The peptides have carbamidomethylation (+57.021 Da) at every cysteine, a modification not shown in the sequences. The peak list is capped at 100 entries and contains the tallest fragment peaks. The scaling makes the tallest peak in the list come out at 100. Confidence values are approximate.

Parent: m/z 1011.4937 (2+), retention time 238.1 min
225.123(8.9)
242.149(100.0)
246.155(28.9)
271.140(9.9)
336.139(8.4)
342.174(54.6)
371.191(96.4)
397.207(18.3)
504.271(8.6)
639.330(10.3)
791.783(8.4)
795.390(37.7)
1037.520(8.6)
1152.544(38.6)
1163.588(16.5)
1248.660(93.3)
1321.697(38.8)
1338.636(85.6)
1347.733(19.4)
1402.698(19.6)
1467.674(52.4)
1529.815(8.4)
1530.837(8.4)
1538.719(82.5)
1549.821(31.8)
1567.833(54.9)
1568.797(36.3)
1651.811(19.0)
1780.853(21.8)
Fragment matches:
  242.149 b2
  371.191 b3
  1338.636 y11
  1538.719 y13
  1467.674 y12
  1152.544 y9
  795.390 y6
  1780.853 y15
  1651.811 y14
  225.123 b2-NH3
  504.271 y4
  1037.520 y8
Top candidate: LQELAESVDELYQDLEK
Match confidence: 0.90
PTMs: none
Chemical formula: C88H140N20O34
Calculated mass: 2020.9841 Da
Mass error: -5.6 ppm
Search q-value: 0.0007
Protein: DNA-binding response regulator, LuxR family (PP_0574, Q88QC0)
Protein positions: 147-163
Neutral mass: 2020.973 Da
Order not fixed by the main ion series: L1-Q2, S7-V8, E10-L11, Y12-Q13, D14-K17

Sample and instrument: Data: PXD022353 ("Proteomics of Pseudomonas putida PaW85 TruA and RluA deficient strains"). Species sampled: Pseudomonas putida KT2440. Sample details: strain: PaW85 (KT2440 isogenic); material: whole cells; genotype: wild type; medium: M9 glucose + casamino acids; time: mid-log phase. The peptides come from proteins digested with trypsin. The experiment used LTQ Orbitrap XL as its mass spectrometer.